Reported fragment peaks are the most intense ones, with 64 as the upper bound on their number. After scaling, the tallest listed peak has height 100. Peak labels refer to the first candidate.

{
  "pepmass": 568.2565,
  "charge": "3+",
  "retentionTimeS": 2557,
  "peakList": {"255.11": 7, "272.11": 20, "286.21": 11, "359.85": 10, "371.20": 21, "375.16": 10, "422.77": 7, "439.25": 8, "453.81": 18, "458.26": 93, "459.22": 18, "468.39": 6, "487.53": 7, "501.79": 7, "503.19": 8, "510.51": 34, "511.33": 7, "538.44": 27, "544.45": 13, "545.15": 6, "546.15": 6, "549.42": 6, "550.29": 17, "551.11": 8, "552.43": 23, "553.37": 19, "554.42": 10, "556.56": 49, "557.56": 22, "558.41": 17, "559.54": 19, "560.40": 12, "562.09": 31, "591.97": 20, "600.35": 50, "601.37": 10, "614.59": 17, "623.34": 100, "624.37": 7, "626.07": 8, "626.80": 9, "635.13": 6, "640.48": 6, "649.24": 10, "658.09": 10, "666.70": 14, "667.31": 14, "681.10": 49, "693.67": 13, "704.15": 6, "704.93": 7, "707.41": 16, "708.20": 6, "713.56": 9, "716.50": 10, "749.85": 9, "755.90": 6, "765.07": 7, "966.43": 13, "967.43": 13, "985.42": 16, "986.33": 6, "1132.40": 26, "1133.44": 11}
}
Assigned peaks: 272.11 = y2 +PR; 371.20 = y3 +V; 458.26 = y4 +S; 286.21 = y5^2 +L; 359.85 = y6^2 +F; 985.42 = b9; 1132.40 = b10 +F; 623.34 = b11^2 +L; 666.70 = b12^2 +S; 716.50 = b13^2 +V; 765.07 = b14^2 +P; 255.11 = y2-NH3; 707.41 = b13-H2O^2; 755.90 = b14-H2O^2; 439.25 = a4; 562.09 = precursor-H2O^3; 459.22 = y4+i; 986.33 = b9+i; 1133.44 = b10+i
Candidates:
- YDSTSDDSNFLSVPR, 0.90
Modified residues: none | Monoisotopic mass: 1701.7482 Da | Cleavages seen: 6 of 14 | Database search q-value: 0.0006 | Observed mass: 1701.748 Da | Order not fixed by the main ion series: Y1-N9

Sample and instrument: The sample is from Mus musculus. Recombinant His-tagged mouse ISM1 protein, purified; LC-MS on an Agilent 6220 time-of-flight instrument. Proteolytic enzyme: trypsin. How were the ions fragmented? By CID. The fragment scans are low resolution (about ±0.5 m/z).